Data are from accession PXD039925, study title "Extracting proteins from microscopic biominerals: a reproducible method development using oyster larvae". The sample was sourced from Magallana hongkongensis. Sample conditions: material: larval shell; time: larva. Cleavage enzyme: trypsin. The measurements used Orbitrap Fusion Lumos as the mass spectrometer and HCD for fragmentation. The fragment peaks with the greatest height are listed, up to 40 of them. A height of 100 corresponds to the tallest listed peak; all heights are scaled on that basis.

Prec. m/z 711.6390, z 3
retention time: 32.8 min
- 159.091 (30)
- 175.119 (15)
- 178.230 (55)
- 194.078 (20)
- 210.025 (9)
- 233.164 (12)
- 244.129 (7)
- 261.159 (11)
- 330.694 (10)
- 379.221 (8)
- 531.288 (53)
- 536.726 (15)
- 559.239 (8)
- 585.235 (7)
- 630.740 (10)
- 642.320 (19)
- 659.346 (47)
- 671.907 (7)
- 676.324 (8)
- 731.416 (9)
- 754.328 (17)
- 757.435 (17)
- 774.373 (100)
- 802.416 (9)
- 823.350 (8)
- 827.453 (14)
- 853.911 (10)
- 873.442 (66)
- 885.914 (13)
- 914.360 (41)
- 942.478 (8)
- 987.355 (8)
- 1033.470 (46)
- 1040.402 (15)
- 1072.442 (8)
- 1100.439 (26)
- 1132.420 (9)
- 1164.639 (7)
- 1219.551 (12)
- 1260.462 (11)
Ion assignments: 175.119 = y1; 531.288 = y5; 659.346 = y6; 774.373 = y7; 873.442 = y8; 1033.470 = y9; 1219.551 = y10; 754.328 = b7; 914.360 = b8; 1100.439 = b9; 1260.462 = b10; 630.740 = b10^2+; 642.320 = y6-17; 1072.442 = a9; 159.091 = imm. W
Peptide call: IQC(cam)HGSAC(cam)WC(cam)VDQGGIER
Assignment confidence: strong
Molecular formula: C86H133N29O29S3
Calculated mass: 2131.8986 Da
Mass error: -1.6 ppm
Share of listed intensity explained: 62%
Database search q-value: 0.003
Observed mass: 2131.895 Da